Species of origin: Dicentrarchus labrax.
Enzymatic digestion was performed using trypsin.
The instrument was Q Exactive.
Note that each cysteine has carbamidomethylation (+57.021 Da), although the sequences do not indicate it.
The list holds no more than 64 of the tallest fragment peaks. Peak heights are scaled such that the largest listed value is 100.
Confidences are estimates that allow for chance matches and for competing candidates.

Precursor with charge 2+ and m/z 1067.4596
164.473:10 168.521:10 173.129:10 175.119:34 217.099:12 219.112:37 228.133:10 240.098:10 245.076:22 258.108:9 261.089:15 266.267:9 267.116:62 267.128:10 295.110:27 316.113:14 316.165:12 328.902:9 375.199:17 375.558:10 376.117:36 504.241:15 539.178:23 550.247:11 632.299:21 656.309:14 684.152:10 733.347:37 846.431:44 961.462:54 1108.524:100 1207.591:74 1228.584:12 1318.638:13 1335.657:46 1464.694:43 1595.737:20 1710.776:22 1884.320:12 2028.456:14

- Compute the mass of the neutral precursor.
  First m/z − 1.00728, then × 2: 2132.905 Da.

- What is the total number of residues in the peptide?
  17 residues in total.

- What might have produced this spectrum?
  YMEDMEQVFDLTQEAER
Probability correct: 99%

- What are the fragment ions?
  175.12: y1 +R; 375.20: y3 +AE; 504.24: y4 +E; 632.30: y5 +Q; 733.35: y6 +T; 846.43: y7 +L; 961.46: y8 +D; 1108.52: y9 +F; 1207.59: y10 +V; 1335.66: y11 +Q; 1464.69: y12 +E; 1595.74: y13 +M; 1710.78: y14 +D; 295.11: b2 +YM; 539.18: b4 +ED; 1318.64: y11-17; 267.12: a2; 228.13: int(QV); 240.10: int(EQ-18); 245.08: int(ED); 258.11: int(EQ); 261.09: int(ME); 376.12: int(MED)

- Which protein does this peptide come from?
  F-BAR domain-containing protein (pacsin3, A0A8C4HG94), residues 220 to 236.